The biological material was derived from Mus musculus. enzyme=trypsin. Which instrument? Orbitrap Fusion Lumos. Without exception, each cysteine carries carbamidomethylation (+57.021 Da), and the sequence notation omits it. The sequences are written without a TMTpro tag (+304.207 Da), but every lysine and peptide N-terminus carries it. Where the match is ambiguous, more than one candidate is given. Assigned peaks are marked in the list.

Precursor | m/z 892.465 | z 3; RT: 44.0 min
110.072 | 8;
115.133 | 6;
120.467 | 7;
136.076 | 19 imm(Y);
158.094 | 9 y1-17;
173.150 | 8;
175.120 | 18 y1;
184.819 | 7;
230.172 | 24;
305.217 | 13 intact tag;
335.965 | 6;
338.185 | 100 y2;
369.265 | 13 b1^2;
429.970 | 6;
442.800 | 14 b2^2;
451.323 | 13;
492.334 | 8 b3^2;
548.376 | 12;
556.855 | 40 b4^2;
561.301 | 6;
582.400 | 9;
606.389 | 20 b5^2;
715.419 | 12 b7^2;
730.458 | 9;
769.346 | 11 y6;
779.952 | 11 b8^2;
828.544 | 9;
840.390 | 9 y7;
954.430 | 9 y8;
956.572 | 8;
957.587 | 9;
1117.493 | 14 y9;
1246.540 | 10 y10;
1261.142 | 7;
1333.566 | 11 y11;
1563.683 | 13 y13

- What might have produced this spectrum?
  KFVEVMSEYNATQSDYR (99%)

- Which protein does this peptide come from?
  Syntaxin-1A (Stx1a, O35526), residues 126 to 142.